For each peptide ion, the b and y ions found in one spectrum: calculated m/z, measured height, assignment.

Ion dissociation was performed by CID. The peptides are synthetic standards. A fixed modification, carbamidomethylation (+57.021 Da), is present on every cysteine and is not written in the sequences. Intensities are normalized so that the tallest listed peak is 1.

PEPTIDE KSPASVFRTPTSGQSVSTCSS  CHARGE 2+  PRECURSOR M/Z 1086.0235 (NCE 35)
313.187 ... 0.01 "b3"
353.113 ... 0.05 "y3"
384.224 ... 0.05 "b4"
454.160 ... 0.06 "y4"
471.256 ... 0.03 "b5"
536.301 ... 0.01 "b10^2"
541.192 ... 0.15 "y5"
570.325 ... 0.05 "b6"
630.341 ... 0.04 "b12^2"
640.261 ... 0.08 "y6"
717.393 ... 0.08 "b7"
727.293 ... 0.10 "y7"
766.397 ... 0.06 "b15^2"
815.931 ... 0.35 "b16^2"
855.351 ... 0.06 "y8"
859.447 ... 0.19 "b17^2"
873.494 ... 0.42 "b8"
894.415 ... 0.05 "y17^2"
909.971 ... 0.15 "b18^2"
912.373 ... 0.15 "y9"
929.934 ... 0.06 "y18^2"
974.542 ... 0.41 "b9"
978.460 ... 1.00 "y19^2"
989.986 ... 0.31 "b19^2"
999.405 ... 0.21 "y10"
1021.976 ... 0.37 "y20^2"
1033.502 ... 0.43 "b20^2"

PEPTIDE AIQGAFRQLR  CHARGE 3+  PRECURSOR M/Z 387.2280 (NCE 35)
175.119 ... 0.01 "y1"
185.128 ... 0.10 "b2"
286.685 ... 0.01 "y4^2"
288.203 ... 0.01 "y2"
313.187 ... 0.04 "b3"
360.219 ... 0.01 "y5^2"
370.208 ... 0.01 "b4"
372.711 ... 0.01 "b7^2"
395.738 ... 0.01 "y6^2"
416.262 ... 0.01 "y3"
424.248 ... 0.15 "y7^2"
441.246 ... 0.01 "b5"
488.278 ... 1.00 "y8^2"
493.283 ... 0.01 "b9^2"
544.820 ... 0.01 "y9^2"
572.363 ... 0.01 "y4"
588.314 ... 0.01 "b6"
744.415 ... 0.01 "b7"
872.474 ... 0.01 "b8"

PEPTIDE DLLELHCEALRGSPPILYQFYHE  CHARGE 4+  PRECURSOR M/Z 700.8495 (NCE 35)
229.118 ... 0.01 "b2"
285.119 ... 0.05 "y2"
342.202 ... 0.01 "b3"
361.198 ... 0.01 "b6^2"
362.158 ... 0.02 "y5^2"
441.213 ... 0.01 "b7^2"
443.690 ... 0.15 "y6^2"
448.183 ... 0.10 "y3"
469.906 ... 0.01 "b12^3"
471.245 ... 0.01 "b4"
498.917 ... 0.02 "b13^3"
500.232 ... 0.12 "y7^2"
505.734 ... 0.01 "b8^2"
531.268 ... 0.05 "b14^3"
536.272 ... 0.01 "y13^3"
541.253 ... 0.01 "b9^2"
556.774 ... 0.01 "y8^2"
563.619 ... 0.05 "b15^3"
584.329 ... 0.01 "b5"
595.251 ... 0.26 "y4"
597.646 ... 0.02 "y15^3"
601.314 ... 0.01 "b16^3"
605.301 ... 0.01 "y9^2"
653.827 ... 0.01 "y10^2"
675.845 ... 0.01 "b11^2"
693.363 ... 0.01 "b18^3"
694.003 ... 0.01 "y17^3"
704.356 ... 0.01 "b12^2"
721.388 ... 0.01 "b6"
723.310 ... 0.20 "y5"
736.049 ... 0.08 "b19^3"
739.690 ... 0.03 "y18^3"
747.872 ... 0.09 "b13^2"
777.384 ... 0.01 "y19^3"
785.072 ... 0.19 "b20^3"
796.398 ... 0.05 "b14^2"
803.904 ... 0.01 "y13^2"
820.399 ... 0.01 "y20^3"
839.426 ... 0.06 "b21^3"
844.925 ... 0.01 "b15^2"
858.093 ... 0.03 "y21^3"
860.446 ... 0.01 "y14^2"
881.419 ... 0.01 "b7"
886.373 ... 0.30 "y6"
895.788 ... 0.01 "y22^3"
901.467 ... 0.99 "b16^2"
958.009 ... 1.00 "b17^2"
999.457 ... 0.08 "y7"
1010.461 ... 0.01 "b8"
1039.541 ... 0.07 "b18^2"
1040.501 ... 0.04 "y17^2"
1081.498 ... 0.01 "b9"
1103.570 ... 0.05 "b19^2"
1112.541 ... 0.01 "y8"
1165.573 ... 0.01 "y19^2"
1177.104 ... 0.01 "b20^2"
1194.582 ... 0.01 "b10"
1209.594 ... 0.01 "y9"
1258.636 ... 0.01 "b21^2"
1306.647 ... 0.01 "y10"
1350.683 ... 0.01 "b11"
1407.705 ... 0.01 "b12"
1494.737 ... 0.01 "b13"
1719.885 ... 0.01 "y14"

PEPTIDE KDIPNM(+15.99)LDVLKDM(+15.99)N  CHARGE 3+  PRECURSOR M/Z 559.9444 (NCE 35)
179.110 ... 0.01 "b3^2"
244.129 ... 0.04 "b2"
262.113 ... 0.01 "y4^2"
280.096 ... 0.02 "y2"
284.658 ... 0.01 "b5^2"
318.655 ... 0.07 "y5^2"
357.213 ... 0.44 "b3"
368.189 ... 0.14 "y6^2"
395.123 ... 0.07 "y3"
414.718 ... 0.13 "b7^2"
425.702 ... 0.10 "y7^2"
454.266 ... 0.06 "b4"
482.244 ... 0.07 "y8^2"
521.766 ... 1.00 "b9^2"
523.218 ... 0.69 "y4"
568.309 ... 0.06 "b5"
578.308 ... 0.23 "b10^2"
612.784 ... 0.02 "y10^2"
636.302 ... 0.82 "y5"
642.355 ... 0.10 "b11^2"
661.310 ... 0.57 "y11^2"
699.869 ... 0.05 "b12^2"
715.344 ... 0.21 "b6"
735.371 ... 0.34 "y6"
773.386 ... 0.64 "b13^2"
775.365 ... 0.14 "y13^2"
828.428 ... 0.07 "b7"
850.398 ... 0.32 "y7"
943.455 ... 0.16 "b8"
963.482 ... 0.05 "y8"
1042.524 ... 0.08 "b9"
1110.517 ... 0.01 "y9"
1155.608 ... 0.02 "b10"
1283.703 ... 0.01 "b11"
1321.613 ... 0.01 "y11"

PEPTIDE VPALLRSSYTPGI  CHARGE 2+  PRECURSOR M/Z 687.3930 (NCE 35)
197.128 ... 0.01 "b2"
268.166 ... 0.01 "b3"
286.176 ... 0.47 "y3"
369.237 ... 0.01 "b7^2"
381.250 ... 0.01 "b4"
387.224 ... 0.16 "y4"
494.285 ... 0.04 "b9^2"
494.334 ... 0.04 "b5"
497.272 ... 0.02 "y9^2"
544.809 ... 0.03 "b10^2"
550.287 ... 0.02 "y5"
589.332 ... 0.01 "y11^2"
593.335 ... 0.04 "b11^2"
621.846 ... 0.13 "b12^2"
637.859 ... 0.09 "y12^2"
650.435 ... 0.08 "b6"
724.351 ... 0.02 "y7"
737.467 ... 0.02 "b7"
824.499 ... 0.06 "b8"
880.452 ... 0.05 "y8"
987.562 ... 0.24 "b9"
993.536 ... 0.06 "y9"
1088.610 ... 1.00 "b10"
1106.620 ... 0.02 "y10"
1177.658 ... 0.04 "y11"
1185.663 ... 0.01 "b11"
1242.684 ... 0.01 "b12"
1274.710 ... 0.01 "y12"

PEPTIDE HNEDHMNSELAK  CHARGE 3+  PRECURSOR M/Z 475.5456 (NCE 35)
147.113 ... 0.06 "y1"
218.150 ... 0.08 "y2"
252.109 ... 0.11 "b2"
317.122 ... 0.63 "b5^2"
331.179 ... 0.18 "y6^2"
331.234 ... 0.18 "y3"
381.152 ... 0.15 "b3"
382.643 ... 0.24 "b6^2"
396.700 ... 0.13 "y7^2"
439.664 ... 0.24 "b7^2"
460.277 ... 0.07 "y4"
465.229 ... 0.36 "y8^2"
483.180 ... 0.05 "b8^2"
496.179 ... 0.32 "b4"
522.743 ... 0.41 "y9^2"
547.309 ... 0.64 "y5"
547.701 ... 0.64 "b9^2"
587.264 ... 0.11 "y10^2"
604.243 ... 0.69 "b10^2"
633.238 ... 0.46 "b5"
639.762 ... 0.39 "b11^2"
644.285 ... 1.00 "y11^2"
661.352 ... 0.72 "y6"
764.278 ... 0.03 "b6"
792.392 ... 0.34 "y7"
878.321 ... 0.01 "b7"
929.451 ... 0.01 "y8"
965.353 ... 0.01 "b8"
1044.478 ... 0.01 "y9"
1094.396 ... 0.01 "b9"
1173.521 ... 0.01 "y10"
1207.480 ... 0.01 "b10"

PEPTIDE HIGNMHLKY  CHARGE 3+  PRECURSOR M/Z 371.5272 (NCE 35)
154.589 ... 0.01 "b3^2"
155.592 ... 0.01 "y2^2"
211.611 ... 0.01 "b4^2"
212.134 ... 0.01 "y3^2"
251.150 ... 0.83 "b2"
277.131 ... 0.01 "b5^2"
308.172 ... 0.04 "b3"
310.176 ... 0.19 "y2"
346.183 ... 0.88 "y5^2"
422.215 ... 0.54 "b4"
423.260 ... 0.81 "y3"
466.250 ... 0.62 "b8^2"
488.258 ... 1.00 "y8^2"
553.255 ... 0.71 "b5"
560.319 ... 0.34 "y4"
690.314 ... 0.18 "b6"
691.360 ... 0.10 "y5"
803.398 ... 0.17 "b7"
805.403 ... 0.04 "y6"
862.424 ... 0.02 "y7"

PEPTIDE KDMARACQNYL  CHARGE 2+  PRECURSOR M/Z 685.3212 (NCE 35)
244.129 ... 0.04 "b2"
295.165 ... 0.04 "y2"
337.176 ... 0.01 "b6^2"
375.170 ... 0.02 "b3"
409.208 ... 0.01 "y3"
417.191 ... 0.01 "b7^2"
446.207 ... 0.02 "b4"
462.721 ... 0.01 "y7^2"
481.221 ... 0.04 "b8^2"
498.240 ... 0.03 "y8^2"
537.267 ... 0.03 "y4"
538.242 ... 0.32 "b9^2"
563.760 ... 0.03 "y9^2"
602.308 ... 0.19 "b5"
619.774 ... 1.00 "b10^2"
621.274 ... 0.08 "y10^2"
673.345 ... 0.06 "b6"
697.297 ... 0.01 "y5"
768.334 ... 0.01 "y6"
833.376 ... 0.07 "b7"
924.436 ... 0.06 "y7"
961.434 ... 0.15 "b8"
995.473 ... 0.07 "y8"
1075.477 ... 0.08 "b9"
1126.513 ... 0.24 "y9"
1241.540 ... 0.22 "y10"

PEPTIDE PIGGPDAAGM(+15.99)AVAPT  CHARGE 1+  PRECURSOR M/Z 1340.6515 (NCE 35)
422.240 ... 0.01 "b5"
458.261 ... 0.01 "y5"
537.267 ... 0.03 "b6"
605.296 ... 0.01 "y6"
608.304 ... 0.08 "b7"
662.318 ... 0.01 "y7"
679.341 ... 0.07 "b8"
733.355 ... 0.03 "y8"
736.362 ... 0.02 "b9"
804.392 ... 0.07 "y9"
883.398 ... 0.04 "b10"
919.419 ... 0.01 "y10"
954.435 ... 0.08 "b11"
1016.472 ... 0.11 "y11"
1053.503 ... 0.47 "b12"
1073.493 ... 0.08 "y12"
1124.541 ... 1.00 "b13"
1130.515 ... 0.15 "y13"
1221.593 ... 0.06 "b14"
1243.599 ... 0.01 "y14"

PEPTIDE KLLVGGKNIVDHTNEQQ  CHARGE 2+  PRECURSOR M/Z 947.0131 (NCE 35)
275.135 ... 0.01 "y2"
355.270 ... 0.02 "b3"
404.178 ... 0.01 "y3"
454.339 ... 0.10 "b4"
462.305 ... 0.01 "b9^2"
511.360 ... 0.04 "b5"
518.221 ... 0.04 "y4"
542.257 ... 0.01 "y9^2"
568.382 ... 0.03 "b6"
569.353 ... 0.05 "b11^2"
599.278 ... 0.01 "y10^2"
619.268 ... 0.05 "y5"
637.883 ... 0.03 "b12^2"
663.326 ... 0.01 "y11^2"
688.406 ... 0.07 "b13^2"
696.477 ... 0.14 "b7"
720.347 ... 0.04 "y13^2"
745.428 ... 0.13 "b14^2"
756.327 ... 0.61 "y6"
769.882 ... 0.06 "y14^2"
809.949 ... 0.38 "b15^2"
826.424 ... 0.18 "y15^2"
871.354 ... 0.36 "y7"
873.979 ... 1.00 "b16^2"
882.966 ... 0.30 "y16^2"
923.604 ... 0.20 "b9"
970.422 ... 0.13 "y8"
1022.672 ... 0.38 "b10"
1083.506 ... 0.05 "y9"
1137.699 ... 0.76 "b11"
1197.549 ... 0.14 "y10"
1274.758 ... 0.20 "b12"
1325.644 ... 0.04 "y11"
1375.806 ... 0.12 "b13"
1382.666 ... 0.07 "y12"
1439.687 ... 0.25 "y13"
1489.849 ... 0.05 "b14"
1538.756 ... 0.08 "y14"
1618.891 ... 0.10 "b15"
1651.840 ... 0.01 "y15"
1746.950 ... 0.01 "b16"
1764.924 ... 0.01 "y16"

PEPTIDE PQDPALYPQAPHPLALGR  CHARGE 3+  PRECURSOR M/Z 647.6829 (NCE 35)
226.119 ... 0.10 "b2"
232.140 ... 0.01 "y2"
265.176 ... 0.01 "y5^2"
313.703 ... 0.01 "y6^2"
341.146 ... 0.28 "b3"
345.224 ... 0.01 "y3"
382.232 ... 0.02 "y7^2"
416.262 ... 0.02 "y4"
430.759 ... 0.05 "y8^2"
438.198 ... 0.01 "b4"
466.277 ... 0.02 "y9^2"
509.235 ... 0.02 "b5"
529.346 ... 0.01 "y5"
530.307 ... 0.01 "y10^2"
578.833 ... 0.31 "y11^2"
622.320 ... 0.10 "b6"
626.398 ... 0.16 "y6"
658.325 ... 0.01 "b12^2"
660.365 ... 0.10 "y12^2"
706.852 ... 0.01 "b13^2"
716.907 ... 0.03 "y13^2"
752.425 ... 0.05 "y14^2"
763.394 ... 0.02 "b14^2"
763.457 ... 0.02 "y7"
785.383 ... 0.15 "b7"
798.912 ... 0.01 "b15^2"
800.952 ... 1.00 "y15^2"
855.454 ... 0.01 "b16^2"
858.465 ... 0.48 "y16^2"
860.510 ... 0.19 "y8"
882.436 ... 0.01 "b8"
883.965 ... 0.01 "b17^2"
922.494 ... 0.02 "y17^2"
931.547 ... 0.04 "y9"
1010.494 ... 0.01 "b9"
1059.606 ... 0.01 "y10"
1081.531 ... 0.02 "b10"
1156.659 ... 0.17 "y11"
1178.584 ... 0.01 "b11"
1315.643 ... 0.01 "b12"
1319.722 ... 0.02 "y12"
1432.806 ... 0.01 "y13"
1503.843 ... 0.01 "y14"

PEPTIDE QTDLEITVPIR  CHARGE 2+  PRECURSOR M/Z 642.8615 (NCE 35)
230.114 ... 0.02 "b2"
288.203 ... 0.01 "y2"
293.190 ... 0.01 "y5^2"
345.140 ... 0.02 "b3"
385.256 ... 1.00 "y3"
414.253 ... 0.02 "y7^2"
458.225 ... 0.04 "b4"
470.795 ... 0.01 "y8^2"
484.324 ... 0.23 "y4"
528.308 ... 0.02 "y9^2"
585.372 ... 0.51 "y5"
587.267 ... 0.11 "b5"
698.456 ... 0.34 "y6"
700.351 ... 0.10 "b6"
801.399 ... 0.13 "b7"
827.499 ... 0.17 "y7"
900.467 ... 0.19 "b8"
940.583 ... 0.03 "y8"
997.520 ... 0.01 "b9"
1055.609 ... 0.09 "y9"
1110.604 ... 0.02 "b10"
1156.657 ... 0.01 "y10"

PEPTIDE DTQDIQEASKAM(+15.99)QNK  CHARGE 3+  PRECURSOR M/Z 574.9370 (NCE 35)
195.111 ... 0.01 "y3^2"
217.082 ... 0.07 "b2"
261.156 ... 0.01 "y2"
268.628 ... 0.01 "y4^2"
304.147 ... 0.01 "y5^2"
345.140 ... 0.02 "b3"
368.195 ... 0.02 "y6^2"
389.214 ... 0.01 "y3"
411.711 ... 0.03 "y7^2"
447.229 ... 0.06 "y8^2"
460.167 ... 0.05 "b4"
511.750 ... 0.10 "y9^2"
558.762 ... 0.03 "b10^2"
575.780 ... 0.01 "y10^2"
594.281 ... 0.01 "b11^2"
607.287 ... 0.03 "y5"
632.322 ... 0.20 "y11^2"
667.798 ... 0.01 "b12^2"
689.835 ... 1.00 "y12^2"
701.310 ... 0.01 "b6"
731.828 ... 0.01 "b13^2"
735.382 ... 0.03 "y6"
753.865 ... 0.94 "y13^2"
788.849 ... 0.02 "b14^2"
804.388 ... 0.01 "y14^2"
822.414 ... 0.01 "y7"
830.353 ... 0.01 "b7"
893.451 ... 0.01 "y8"
901.390 ... 0.01 "b8"
988.422 ... 0.01 "b9"
1022.494 ... 0.01 "y9"
1187.554 ... 0.01 "b11"
1263.636 ... 0.01 "y11"
1334.589 ... 0.01 "b12"

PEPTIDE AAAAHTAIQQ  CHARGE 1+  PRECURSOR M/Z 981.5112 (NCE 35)
275.135 ... 0.01 "y2"
388.219 ... 0.01 "y3"
422.215 ... 0.08 "b5"
459.256 ... 0.01 "y4"
523.262 ... 0.19 "b6"
560.304 ... 0.03 "y5"
594.299 ... 0.33 "b7"
697.363 ... 0.16 "y6"
707.383 ... 0.99 "b8"
768.400 ... 0.10 "y7"
835.442 ... 1.00 "b9"
839.437 ... 0.08 "y8"
910.474 ... 0.01 "y9"